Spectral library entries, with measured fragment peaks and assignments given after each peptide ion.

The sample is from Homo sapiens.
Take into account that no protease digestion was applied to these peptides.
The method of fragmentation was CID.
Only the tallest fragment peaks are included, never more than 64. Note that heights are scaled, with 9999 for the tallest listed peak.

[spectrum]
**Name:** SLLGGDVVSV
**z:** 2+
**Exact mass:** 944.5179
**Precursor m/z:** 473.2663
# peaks
1) 151.126 = 220
2) 159.113 = 602
3) 173.129 = 543 (a2)
4) 178.249 = 745
5) 187.108 = 672 (y2-18)
6) 201.123 = 506 (b2)
7) 205.118 = 4648 (y2)
8) 269.186 = 197
9) 304.186 = 1300 (y3)
10) 314.207 = 867 (b3)
11) 371.230 = 163 (b4)
12) 403.255 = 1263 (y4)
13) 408.722 = 111
14) 414.726 = 342
15) 416.730 = 126
16) 428.250 = 699 (b5)
17) 450.265 = 106
18) 455.255 = 2282
19) 455.329 = 253
20) 518.282 = 776 (y5)
21) 543.277 = 1627 (b6)
22) 575.305 = 267 (y6)
23) 614.310 = 135 (y7-18)
24) 624.335 = 303 (b7-18)
25) 632.325 = 1564 (y7)
26) 642.346 = 1900 (b7)
27) 723.404 = 988 (b8-18)
28) 727.400 = 302 (y8-18)
29) 741.414 = 9999 (b8)
30) 745.409 = 831 (y8)
31) 810.436 = 455 (b9-18)
32) 813.436 = 299
33) 828.446 = 2495 (b9)
34) 831.411 = 175
Probability: 0.99

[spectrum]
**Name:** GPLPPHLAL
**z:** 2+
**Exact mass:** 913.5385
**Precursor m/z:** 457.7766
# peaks
1) 127.087 = 360 (a2)
2) 151.130 = 548
3) 155.082 = 845 (b2)
4) 166.086 = 192
5) 178.251 = 2702
6) 219.134 = 115
7) 227.103 = 224
8) 240.170 = 401 (a3)
9) 268.165 = 2318 (b3)
10) 324.197 = 235 (y6(2+))
11) 335.687 = 322
12) 365.217 = 231 (b4)
13) 375.236 = 303
14) 378.231 = 815
15) 380.739 = 1289 (y7(2+))
16) 392.229 = 1160 (b8(2+))
17) 420.735 = 620
18) 434.772 = 355
19) 439.103 = 348
20) 439.797 = 182
21) 440.278 = 259
22) 475.779 = 107
23) 550.335 = 507 (y5)
24) 599.331 = 189 (b6)
25) 647.388 = 9999 (y6)
26) 650.402 = 247
27) 688.333 = 235
28) 696.406 = 107
29) 712.410 = 306 (b7)
30) 749.463 = 212
31) 760.470 = 719 (y7)
32) 783.451 = 657 (b8)
33) 840.466 = 302
Probability: 0.99

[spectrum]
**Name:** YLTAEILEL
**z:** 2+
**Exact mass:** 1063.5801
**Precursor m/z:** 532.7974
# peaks
1) 151.124 = 592
2) 151.132 = 455
3) 178.253 = 3674
4) 197.128 = 143
5) 221.084 = 167
6) 225.042 = 143
7) 239.094 = 1191
8) 243.120 = 132
9) 243.134 = 2798 (y2-18)
10) 261.144 = 964 (y2)
11) 295.102 = 383
12) 356.217 = 412 (y3-18)
13) 369.122 = 1254
14) 374.228 = 6938 (y3)
15) 443.141 = 128
16) 458.245 = 111
17) 467.251 = 1166
18) 487.156 = 100
19) 487.312 = 3508 (y4)
20) 510.240 = 102
21) 515.296 = 104
22) 550.283 = 123 (a5)
23) 560.269 = 160 (b5-18)
24) 578.282 = 3789 (b5)
25) 578.321 = 104
26) 616.354 = 122 (y5)
27) 655.367 = 313
28) 673.353 = 357 (b6-18)
29) 691.366 = 8813 (b6)
30) 691.437 = 156
31) 786.442 = 306 (b7-18)
32) 804.449 = 3095 (b7)
33) 837.434 = 554
34) 915.478 = 539 (b8-18)
35) 933.493 = 9999 (b8)
Probability: 0.95